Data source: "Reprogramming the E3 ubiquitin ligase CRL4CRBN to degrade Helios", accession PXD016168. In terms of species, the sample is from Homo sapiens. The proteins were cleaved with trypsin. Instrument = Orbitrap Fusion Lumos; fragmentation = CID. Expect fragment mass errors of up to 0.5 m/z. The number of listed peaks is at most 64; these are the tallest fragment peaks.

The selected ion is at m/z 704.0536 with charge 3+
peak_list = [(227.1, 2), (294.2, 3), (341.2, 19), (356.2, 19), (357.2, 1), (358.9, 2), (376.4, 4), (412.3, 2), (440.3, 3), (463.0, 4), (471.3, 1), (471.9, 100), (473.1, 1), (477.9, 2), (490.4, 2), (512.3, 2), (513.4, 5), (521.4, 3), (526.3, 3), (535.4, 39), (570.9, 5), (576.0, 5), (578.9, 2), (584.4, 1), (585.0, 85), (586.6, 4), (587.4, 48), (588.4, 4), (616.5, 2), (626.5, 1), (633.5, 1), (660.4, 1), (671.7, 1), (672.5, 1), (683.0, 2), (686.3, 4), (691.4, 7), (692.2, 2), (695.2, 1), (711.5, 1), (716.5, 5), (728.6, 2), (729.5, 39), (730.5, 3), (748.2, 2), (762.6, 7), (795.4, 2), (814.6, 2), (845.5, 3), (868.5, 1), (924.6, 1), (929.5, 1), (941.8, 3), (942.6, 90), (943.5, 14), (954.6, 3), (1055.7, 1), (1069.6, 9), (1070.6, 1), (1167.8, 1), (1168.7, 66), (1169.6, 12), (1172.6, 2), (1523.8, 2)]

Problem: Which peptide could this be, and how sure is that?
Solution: [TMT6plex]-VASELPQDVPEEPNK[TMT6plex] (prob. 99%)

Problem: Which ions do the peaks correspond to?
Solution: y1 (376.4); y2 (490.4); y3 (587.4); y3(2+) (294.2); y4 (716.5); y4(2+) (358.9); y5 (845.5); y6 (942.6); y6(2+) (471.9); y7(2+) (521.4); y10(2+) (691.4); b4 (616.5); b5 (729.5); b7 (954.6); b8 (1069.6); b8(2+) (535.4); b9 (1168.7); b9(2+) (585.0); b12 (1523.8); b12(2+) (762.6); b5-18(2+) (356.2); b8-18(2+) (526.3); b9-18(2+) (576.0); b5 isotope (730.5); y6 isotope (943.5); b8 isotope (1070.6); b9 isotope (1169.6)

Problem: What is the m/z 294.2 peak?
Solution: Assignment for m/z 294.2: y3(2+), i.e. the last 3 residues (PNK), charge 2+.

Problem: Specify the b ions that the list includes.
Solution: b4, b5, b7, b8, b9 and b12.

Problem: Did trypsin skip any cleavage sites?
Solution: The peptide contains none.

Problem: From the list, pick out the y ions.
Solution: y1, y2, y3, y4, y5, y6, y7 and y10.